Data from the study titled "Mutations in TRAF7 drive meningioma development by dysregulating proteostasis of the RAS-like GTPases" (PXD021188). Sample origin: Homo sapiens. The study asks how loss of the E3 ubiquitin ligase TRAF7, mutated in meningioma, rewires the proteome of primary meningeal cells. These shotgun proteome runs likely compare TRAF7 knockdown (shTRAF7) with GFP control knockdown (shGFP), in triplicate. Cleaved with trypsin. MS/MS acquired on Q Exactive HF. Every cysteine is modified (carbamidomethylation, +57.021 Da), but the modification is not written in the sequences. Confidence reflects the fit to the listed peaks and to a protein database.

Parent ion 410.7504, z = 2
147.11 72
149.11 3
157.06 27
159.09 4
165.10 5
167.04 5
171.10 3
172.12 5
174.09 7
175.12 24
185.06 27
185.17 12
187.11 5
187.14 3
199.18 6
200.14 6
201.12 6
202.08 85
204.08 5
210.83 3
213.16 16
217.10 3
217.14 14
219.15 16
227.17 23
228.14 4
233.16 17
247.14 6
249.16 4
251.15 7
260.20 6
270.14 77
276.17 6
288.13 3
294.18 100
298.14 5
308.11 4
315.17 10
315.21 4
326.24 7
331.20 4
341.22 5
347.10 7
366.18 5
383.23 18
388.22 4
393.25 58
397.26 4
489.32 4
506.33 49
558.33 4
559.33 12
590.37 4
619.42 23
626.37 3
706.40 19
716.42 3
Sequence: SNILVFK
Reliability: 0.99
Runners-up: none found
Molecular formula: C39H65N9O10
Error: +1.0 ppm
Intensity explained: 62%
Backbone bonds with an ion: 5 of 6
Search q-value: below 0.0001
From protein: Heat shock 70 kDa protein 14 (HSPA14, Q0VDF9)
Organism: Homo sapiens
Measured neutral mass: 819.486 Da
Stretches of unproven order: S1-N2
Labelled peaks:
- y2, 294.18
- b2, 202.08
- y1, 147.11
- y3, 393.25
- y4, 506.33
- b2-NH3, 185.06
- internal IL, 227.17
- y5, 619.42
- internal LV, 213.16
- internal VF-CO, 219.15
- internal LV-CO, 185.17
- b3, 315.17
- internal ILV, 326.24
- a2, 174.09
- internal IL-CO, 199.18
- internal NI-CO, 200.14
- y2-H2O, 276.17
- internal VF, 247.14
- b3-NH3, 298.14
- internal NI, 228.14